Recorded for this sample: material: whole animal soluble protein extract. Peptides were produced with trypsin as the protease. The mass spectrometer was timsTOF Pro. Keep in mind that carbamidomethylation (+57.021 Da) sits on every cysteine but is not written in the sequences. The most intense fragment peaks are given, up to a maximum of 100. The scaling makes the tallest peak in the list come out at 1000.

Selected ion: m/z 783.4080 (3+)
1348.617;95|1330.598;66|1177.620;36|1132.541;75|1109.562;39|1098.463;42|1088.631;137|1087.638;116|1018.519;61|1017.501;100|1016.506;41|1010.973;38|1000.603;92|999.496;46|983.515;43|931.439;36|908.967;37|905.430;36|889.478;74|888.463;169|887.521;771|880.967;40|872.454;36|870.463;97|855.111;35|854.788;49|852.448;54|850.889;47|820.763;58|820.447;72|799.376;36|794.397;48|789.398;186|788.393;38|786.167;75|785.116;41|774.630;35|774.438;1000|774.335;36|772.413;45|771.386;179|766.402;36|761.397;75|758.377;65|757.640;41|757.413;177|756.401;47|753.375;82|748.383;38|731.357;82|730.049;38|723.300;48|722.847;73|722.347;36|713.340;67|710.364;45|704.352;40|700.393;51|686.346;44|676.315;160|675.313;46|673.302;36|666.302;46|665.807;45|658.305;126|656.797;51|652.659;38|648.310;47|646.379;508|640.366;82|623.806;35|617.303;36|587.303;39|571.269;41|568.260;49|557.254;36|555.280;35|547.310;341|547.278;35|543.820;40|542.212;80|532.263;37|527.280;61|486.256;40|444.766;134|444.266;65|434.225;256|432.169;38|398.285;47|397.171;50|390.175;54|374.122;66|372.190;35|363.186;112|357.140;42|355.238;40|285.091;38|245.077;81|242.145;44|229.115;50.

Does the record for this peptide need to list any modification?
No, nothing to report.

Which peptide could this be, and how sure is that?
LTSTEGSLVEDESLIQVLADTK
ID confidence: 99%

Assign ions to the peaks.
363.186 -> y3, 434.225 -> y4, 547.310 -> y5, 646.379 -> y6, 774.438 -> y7, 887.521 -> y8, 444.266 -> y8^2, 1000.603 -> y9, 1087.638 -> y10, 532.263 -> b5, 676.315 -> b7, 789.398 -> b8, 888.463 -> b9, 1017.501 -> b10, 1132.541 -> b11, 1348.617 -> b13, 757.413 -> y7-NH3, 1109.562 -> y21-NH3^2, 571.269 -> b6-H2O, 658.305 -> b7-H2O, 771.386 -> b8-H2O, 870.463 -> b9-H2O, 999.496 -> b10-H2O, 1330.598 -> b13-H2O, 245.077 -> internal ED, 374.122 -> internal EDE

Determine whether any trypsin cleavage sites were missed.
None present.

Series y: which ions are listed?
y3, y4, y5, y6, y7, y8, y9 and y10.